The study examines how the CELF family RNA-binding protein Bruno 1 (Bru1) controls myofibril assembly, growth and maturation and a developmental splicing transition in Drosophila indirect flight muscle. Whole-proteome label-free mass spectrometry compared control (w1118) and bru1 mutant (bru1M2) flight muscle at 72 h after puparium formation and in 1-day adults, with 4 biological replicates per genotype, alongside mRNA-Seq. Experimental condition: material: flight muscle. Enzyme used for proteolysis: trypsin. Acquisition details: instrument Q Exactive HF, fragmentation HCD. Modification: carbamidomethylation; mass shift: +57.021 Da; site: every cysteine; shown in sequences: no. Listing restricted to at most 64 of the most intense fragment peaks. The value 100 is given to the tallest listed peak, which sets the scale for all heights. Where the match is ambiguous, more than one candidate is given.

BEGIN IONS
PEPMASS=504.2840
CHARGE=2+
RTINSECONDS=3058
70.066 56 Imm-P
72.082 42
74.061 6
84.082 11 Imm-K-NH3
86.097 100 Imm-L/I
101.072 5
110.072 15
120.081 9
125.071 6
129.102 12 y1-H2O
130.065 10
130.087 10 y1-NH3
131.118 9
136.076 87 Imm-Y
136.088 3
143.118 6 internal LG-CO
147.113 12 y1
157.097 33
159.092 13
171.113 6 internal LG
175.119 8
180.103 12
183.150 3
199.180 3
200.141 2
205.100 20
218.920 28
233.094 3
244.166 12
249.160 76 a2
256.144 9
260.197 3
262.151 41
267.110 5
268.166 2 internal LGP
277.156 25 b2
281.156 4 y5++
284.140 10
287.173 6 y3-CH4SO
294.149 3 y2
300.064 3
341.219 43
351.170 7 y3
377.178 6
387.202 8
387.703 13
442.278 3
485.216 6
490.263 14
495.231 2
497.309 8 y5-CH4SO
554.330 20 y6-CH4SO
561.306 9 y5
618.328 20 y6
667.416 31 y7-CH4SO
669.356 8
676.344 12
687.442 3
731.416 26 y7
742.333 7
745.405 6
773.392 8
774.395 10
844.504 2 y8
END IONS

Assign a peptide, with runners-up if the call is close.
YLLGPLGM(+15.99)K 0.99

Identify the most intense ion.
The annotation at m/z 86.097 is Imm-L/I, which stands for the immonium ion of leucine or isoleucine.